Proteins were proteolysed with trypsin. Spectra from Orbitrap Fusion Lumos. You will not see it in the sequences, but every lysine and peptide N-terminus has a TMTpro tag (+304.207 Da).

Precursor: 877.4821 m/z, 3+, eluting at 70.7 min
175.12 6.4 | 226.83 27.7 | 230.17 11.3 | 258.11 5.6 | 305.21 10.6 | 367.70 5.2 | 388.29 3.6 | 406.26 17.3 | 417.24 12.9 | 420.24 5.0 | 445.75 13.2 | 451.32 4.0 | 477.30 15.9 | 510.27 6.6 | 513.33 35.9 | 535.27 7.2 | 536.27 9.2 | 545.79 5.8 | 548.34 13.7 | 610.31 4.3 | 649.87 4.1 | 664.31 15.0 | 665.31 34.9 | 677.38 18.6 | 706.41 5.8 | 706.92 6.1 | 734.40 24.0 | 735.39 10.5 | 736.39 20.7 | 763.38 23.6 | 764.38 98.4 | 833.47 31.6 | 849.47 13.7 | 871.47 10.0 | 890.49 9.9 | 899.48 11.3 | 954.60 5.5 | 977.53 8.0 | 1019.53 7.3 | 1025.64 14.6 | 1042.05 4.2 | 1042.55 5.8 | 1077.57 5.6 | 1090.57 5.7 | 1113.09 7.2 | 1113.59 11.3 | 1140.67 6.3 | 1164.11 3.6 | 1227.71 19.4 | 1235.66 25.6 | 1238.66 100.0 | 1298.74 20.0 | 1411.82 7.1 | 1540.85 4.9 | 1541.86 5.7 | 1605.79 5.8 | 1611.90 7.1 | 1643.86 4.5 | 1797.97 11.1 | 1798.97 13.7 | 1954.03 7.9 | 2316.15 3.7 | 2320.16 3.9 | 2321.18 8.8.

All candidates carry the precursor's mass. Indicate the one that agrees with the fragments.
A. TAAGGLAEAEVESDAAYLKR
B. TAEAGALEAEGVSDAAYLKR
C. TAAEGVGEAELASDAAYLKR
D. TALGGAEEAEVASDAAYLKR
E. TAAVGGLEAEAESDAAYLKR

Pick C, TAAEGVGEAELASDAAYLKR. The matched b and y ions number 13 for A, 15 for B, 29 for C, 13 for D and 13 for E.

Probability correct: 0.99
Peak annotations:
513.33 → y6^2
833.47 → b6
734.40 → b5
1298.74 → y9
1227.71 → y8
677.38 → b4
406.26 → b1
477.30 → b2
1025.64 → y6
1798.97 → y14 isotope
548.34 → b3
899.48 → y14^2
1113.59 → y19^2 isotope
1797.97 → y14
305.21 → tag ion
871.47 → precursor-H2O^3
890.49 → b7
977.53 → y16^2
1954.03 → y16
1019.53 → b8
1113.09 → y19^2
1411.82 → y10
1611.90 → y12
175.12 → y1
1140.67 → y7
706.92 → y10^2 isotope
706.41 → y10^2
1042.55 → y17^2 isotope
1605.79 → b14
1090.57 → b9
1541.86 → y11 isotope
258.11 → AEG internal
1077.57 → y18^2
954.60 → y5
1540.85 → y11
1042.05 → y17^2
649.87 → y9^2